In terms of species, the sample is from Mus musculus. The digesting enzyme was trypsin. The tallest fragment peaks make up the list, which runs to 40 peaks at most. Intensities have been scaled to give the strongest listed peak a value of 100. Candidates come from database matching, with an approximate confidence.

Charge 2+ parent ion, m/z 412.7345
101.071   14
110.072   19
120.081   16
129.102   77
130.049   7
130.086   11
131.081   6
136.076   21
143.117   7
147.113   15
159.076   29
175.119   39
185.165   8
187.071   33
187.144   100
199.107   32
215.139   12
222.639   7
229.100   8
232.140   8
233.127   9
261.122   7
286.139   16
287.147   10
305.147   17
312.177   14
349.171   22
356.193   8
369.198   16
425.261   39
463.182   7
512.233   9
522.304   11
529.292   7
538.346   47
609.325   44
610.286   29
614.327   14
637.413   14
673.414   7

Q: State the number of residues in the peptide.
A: It has 7 residues.

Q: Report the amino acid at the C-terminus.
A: That is arginine (R).

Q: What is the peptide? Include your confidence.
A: SKSFSLR
Assignment confidence: fairly confident
Next best: nothing close

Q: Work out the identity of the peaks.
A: 609.33 is y5, 175.12 is y1, 199.11 is b2-NH3, 120.08 is immonium F, 286.14 is b3-NH3, 522.30 is y4

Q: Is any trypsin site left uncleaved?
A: 1 in total, after K2.

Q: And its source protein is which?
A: LIM domain-containing protein 2 (Limd2, Q8BGB5), residues 28 to 34; it is shared, with other genes numbering 1.